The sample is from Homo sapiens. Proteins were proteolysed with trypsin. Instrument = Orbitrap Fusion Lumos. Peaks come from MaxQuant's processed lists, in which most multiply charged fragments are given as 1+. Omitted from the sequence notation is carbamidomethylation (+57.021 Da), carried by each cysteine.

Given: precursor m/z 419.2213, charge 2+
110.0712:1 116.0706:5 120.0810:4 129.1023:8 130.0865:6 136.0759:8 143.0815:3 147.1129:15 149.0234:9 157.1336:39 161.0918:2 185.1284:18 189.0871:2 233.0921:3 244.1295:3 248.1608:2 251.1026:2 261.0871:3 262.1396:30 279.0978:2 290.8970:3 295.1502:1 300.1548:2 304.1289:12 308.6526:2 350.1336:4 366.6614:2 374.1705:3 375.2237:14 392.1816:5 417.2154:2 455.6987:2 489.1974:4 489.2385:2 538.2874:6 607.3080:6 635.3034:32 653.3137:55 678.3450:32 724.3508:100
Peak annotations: y1-H2O at 129.10, y1-NH3 at 130.09, imm Y at 136.08, y1 at 147.11, a2 at 157.13, b2 at 185.13, y2-H2O at 244.13, int. N[Deamidated]Y-CO at 251.10, y2 at 262.14, int. N[Deamidated]Y at 279.10, b3 at 300.15, int. AN[Deamidated]Y at 350.13, y3 at 375.22, int. N[Deamidated]YL at 392.18, y4 at 538.29, y5-H2O at 635.30, y5 at 653.31, y6 at 724.35
Rank 1: LAN[Deamidated]YLDK
Certainty: 0.99
PTMs: deamidation on N3
Molecular formula: C38H60N8O13
Intensity explained: 77%
Cleavages seen: 6 of 6
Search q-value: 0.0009
From protein: Keratin, type I cytoskeletal 24 (KRT24, Q2M2I5)
Residues: 151-157